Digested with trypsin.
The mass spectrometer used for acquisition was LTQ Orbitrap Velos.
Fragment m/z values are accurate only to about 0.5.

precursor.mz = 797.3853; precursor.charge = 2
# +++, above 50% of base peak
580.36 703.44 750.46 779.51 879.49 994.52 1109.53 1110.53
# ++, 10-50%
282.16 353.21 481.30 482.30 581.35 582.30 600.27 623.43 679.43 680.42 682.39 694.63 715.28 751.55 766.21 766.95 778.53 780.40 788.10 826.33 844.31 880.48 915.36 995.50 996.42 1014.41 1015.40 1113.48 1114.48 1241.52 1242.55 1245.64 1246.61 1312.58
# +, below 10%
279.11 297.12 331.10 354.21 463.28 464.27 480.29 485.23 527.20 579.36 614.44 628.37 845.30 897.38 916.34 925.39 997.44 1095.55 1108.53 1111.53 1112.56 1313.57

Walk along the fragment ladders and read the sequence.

The precursor at m/z 797.3853 with charge 2+ has a neutral mass of 1592.756 Da.

y series, C-terminal end first, starting from the mass of water plus a proton (19.018):
y 282.16: +263.14 = residues left unassigned
y 353.21: +71.05 = A
y 481.30: +128.09 = K/Q
y 580.36: +99.06 = V
y 679.43: +99.07 = V
y 750.46: +71.03 = A
y 879.49: +129.03 = E
y 994.52: +115.03 = D
y 1109.53: +115.01 = D
y 1245.64: +136.11 = residues left unassigned
Delta mass, final y ion to intact peptide (MH+): 348.12 = residues left unassigned

The b-ion series, read from the N-terminus, with a start of 1.007 (one proton):
b 485.23: +484.22 = residues left unassigned
b 600.27: +115.04 = D
b 715.28: +115.01 = D
b 844.31: +129.03 = E
b 915.36: +71.05 = A
b 1014.41: +99.05 = V
b 1113.48: +99.07 = V
b 1241.52: +128.04 = K/Q
b 1312.58: +71.06 = A
Gap between the last b ion and the whole peptide (MH+, less water): 263.17 = residues left unassigned

These steps get as far as [348.12][136.11]DDEAVV(K/Q)A[263.14], leaving the gaps open.

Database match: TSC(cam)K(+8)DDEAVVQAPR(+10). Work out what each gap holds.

Gap 348.12 -> TSC(cam) (348.110)
Gap 136.11 -> K(+8) (136.109)
Gap 263.14 -> PR(+10) (263.162)
Total: 1592.758 Da calculated, 1592.756 Da from the precursor.

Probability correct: 99%
Fragment annotation: y12++ = 703.44, y5 = 580.36, y10 = 1109.53, y7 = 750.46, y10 iso1 = 1110.53, y8 = 879.49, y9 = 994.52, y6 = 679.43, y4 = 481.30, b9 = 1014.41, p-H2O++ = 788.10, y11++ = 623.43, y7 iso1 = 751.55, b6 = 715.28, y9 iso1 = 995.50, y5 iso1 = 581.35, b10 = 1113.48, y3 = 353.21, y8 iso1 = 880.48, b7 = 844.31, b5 = 600.27, y11 = 1245.64, b11 = 1241.52, b9 iso1 = 1015.40, b8 = 915.36, y6 iso1 = 680.42, b10 iso1 = 1114.48, y2 = 282.16, b12 = 1312.58, b11 iso1 = 1242.55, b7-H2O = 826.33, y11 iso1 = 1246.61, y4 iso1 = 482.30, b12 iso1 = 1313.57, y4-H2O = 463.28, b8 iso1 = 916.34, b4 = 485.23, b7 iso1 = 845.30, y3 iso1 = 354.21, b10-H2O = 1095.55, y11-H2O++ = 614.44, b8-H2O = 897.38, b3-H2O = 331.10